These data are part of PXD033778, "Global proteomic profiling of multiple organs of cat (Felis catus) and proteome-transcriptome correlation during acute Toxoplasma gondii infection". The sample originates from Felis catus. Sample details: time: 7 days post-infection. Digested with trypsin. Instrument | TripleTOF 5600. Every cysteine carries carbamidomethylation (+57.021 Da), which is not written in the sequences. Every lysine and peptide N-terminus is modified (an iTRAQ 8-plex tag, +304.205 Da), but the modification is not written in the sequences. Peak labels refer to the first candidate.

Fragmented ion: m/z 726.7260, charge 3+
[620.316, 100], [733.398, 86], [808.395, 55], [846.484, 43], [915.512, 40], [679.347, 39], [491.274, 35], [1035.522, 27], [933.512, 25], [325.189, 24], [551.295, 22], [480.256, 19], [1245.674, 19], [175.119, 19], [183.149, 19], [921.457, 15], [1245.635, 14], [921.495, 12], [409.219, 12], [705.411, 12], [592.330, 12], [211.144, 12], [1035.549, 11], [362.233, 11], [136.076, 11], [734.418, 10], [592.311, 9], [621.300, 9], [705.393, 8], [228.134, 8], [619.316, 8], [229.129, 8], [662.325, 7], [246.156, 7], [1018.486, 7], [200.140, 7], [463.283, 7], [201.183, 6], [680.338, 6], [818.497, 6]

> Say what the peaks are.
immonium Y 136.076
y1 175.119
int(PL-CO) 183.149
int(LN-CO) 200.140
int(PL) 211.144
int(LN) 228.134
y2-NH3 229.129
y2 246.156
int(PLN) 325.189
b1 362.233
y3 409.219
a2 463.283
y4 480.256
b2 491.274
y5 551.295
a3 592.330
b3 620.316
y6-NH3 662.325
y6 679.347
a4 705.411
b4 733.398
y7 808.395
a5 818.497
b5 846.484
b6-H2O 915.512
y8 921.495
b6 933.512
y9-NH3 1018.486
y9 1035.522
y11 1245.674

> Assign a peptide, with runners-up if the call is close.
GEELLSPLNLEQAAYAR, probability 0.99

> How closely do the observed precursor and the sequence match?
theoretical_mz=726.7284; error=-3.4 ppm.

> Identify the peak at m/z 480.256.
That peak, m/z 480.256, is y4: the last 4 residues (AYAR), charge 1+.

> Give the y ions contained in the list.
y1, y2, y3, y4, y5, y6, y7, y8, y9 and y11.